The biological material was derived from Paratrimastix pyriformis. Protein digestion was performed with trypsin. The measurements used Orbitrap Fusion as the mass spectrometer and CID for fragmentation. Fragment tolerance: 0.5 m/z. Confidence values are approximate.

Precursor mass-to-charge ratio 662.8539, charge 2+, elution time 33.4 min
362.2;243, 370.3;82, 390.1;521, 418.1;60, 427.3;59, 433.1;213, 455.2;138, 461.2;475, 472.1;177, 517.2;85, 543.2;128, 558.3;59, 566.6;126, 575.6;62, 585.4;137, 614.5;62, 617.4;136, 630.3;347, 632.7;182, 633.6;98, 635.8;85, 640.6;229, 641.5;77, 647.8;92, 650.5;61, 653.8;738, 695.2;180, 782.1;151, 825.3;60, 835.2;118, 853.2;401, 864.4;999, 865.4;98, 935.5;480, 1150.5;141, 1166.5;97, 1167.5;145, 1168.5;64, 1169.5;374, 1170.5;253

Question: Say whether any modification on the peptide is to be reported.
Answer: Yes, record a TMT 6/10/11-plex tag on the N-terminus and carbamidomethylation on C1.

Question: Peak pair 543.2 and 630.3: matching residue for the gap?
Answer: Observed 87.1, residue mass 87.0, matched to serine (S).

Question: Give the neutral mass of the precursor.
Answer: 1323.693 Da, i.e. (m/z − 1.00728) × 2.

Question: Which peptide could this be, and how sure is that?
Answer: [+229.1629]-C[+57.0215]APHSAPTVR (high, 99%)

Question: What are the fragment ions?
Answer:
a1	362.2
b1	390.1
b6-H2O 2+	418.1
b6 2+	427.3
a2	433.1
y4-NH3	455.2
b2	461.2
y4	472.1
y5	543.2
b3	558.3
y6	630.3
precursor-H2O 2+	653.8
b4	695.2
b5	782.1
a6	825.3
b6-H2O	835.2
b6	853.2
y8	864.4
y8 isotope	865.4
y9	935.5
b9	1150.5

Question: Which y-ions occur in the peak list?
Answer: y4, y5, y6, y8 and y9.

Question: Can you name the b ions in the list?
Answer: b1, b2, b3, b4, b5, b6 and b9.